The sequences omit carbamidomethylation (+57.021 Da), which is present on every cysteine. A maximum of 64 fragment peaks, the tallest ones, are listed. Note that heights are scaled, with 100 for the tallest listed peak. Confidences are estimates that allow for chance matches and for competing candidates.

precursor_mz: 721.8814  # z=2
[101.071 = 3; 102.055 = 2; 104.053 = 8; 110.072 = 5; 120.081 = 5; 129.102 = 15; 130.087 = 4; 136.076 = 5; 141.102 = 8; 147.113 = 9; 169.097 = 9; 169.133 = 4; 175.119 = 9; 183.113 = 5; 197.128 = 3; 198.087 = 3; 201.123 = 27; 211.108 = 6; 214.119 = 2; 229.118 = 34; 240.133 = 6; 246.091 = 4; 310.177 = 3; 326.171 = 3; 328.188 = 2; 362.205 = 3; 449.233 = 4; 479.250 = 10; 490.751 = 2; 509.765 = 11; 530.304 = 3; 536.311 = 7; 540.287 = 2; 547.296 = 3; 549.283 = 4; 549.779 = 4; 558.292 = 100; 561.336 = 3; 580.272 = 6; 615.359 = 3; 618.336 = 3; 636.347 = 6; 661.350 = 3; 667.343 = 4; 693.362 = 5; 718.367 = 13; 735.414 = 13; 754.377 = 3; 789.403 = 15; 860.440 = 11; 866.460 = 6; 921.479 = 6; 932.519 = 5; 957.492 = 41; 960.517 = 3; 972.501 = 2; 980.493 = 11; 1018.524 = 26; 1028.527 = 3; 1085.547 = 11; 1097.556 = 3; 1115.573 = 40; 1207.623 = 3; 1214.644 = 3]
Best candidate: EVVPPS[+27.9949]IIMSSQK [0.90]
Mods: formylation on S6
Chemical formula: C63H107N15O21S
Error: -0.3 ppm
Source protein: NADH dehydrogenase [ubiquinone] 1 alpha subcomplex subunit 7 (Ndufa7, Q9Z1P6)
Species: Mus musculus
Residues the ladder does not order: E1-V2, S6-I7, S11-Q12
Matched peaks:
  101.071 imm(Q)
  102.055 a1
  104.053 imm(M)
  129.102 y1-H2O
  130.087 y1-NH3
  147.113 y1
  169.133 internal VP-CO
  197.128 internal VP
  201.123 a2
  211.108 b2-H2O
  229.118 b2
  310.177 b3-H2O
  326.171 internal PS[+27.9949]I
  328.188 b3
  362.205 y3
  449.233 y4
  509.765 y9^2
  536.311 internal PPS[+27.9949]II
  549.283 y10-H2O^2
  549.779 y10-NH3^2
  558.292 y10^2
  580.272 y5
  693.362 y6
  921.479 y8
  1018.524 y9
  1097.556 y10-H2O
  1115.573 y10
  1214.644 y11

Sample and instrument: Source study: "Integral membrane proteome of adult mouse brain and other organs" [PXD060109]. Organism: Mus musculus. The sample: genotype: wild type; material: heart; extract: integral membrane fraction (carbonate-extracted); time: adult. Proteolysis was carried out with trypsin.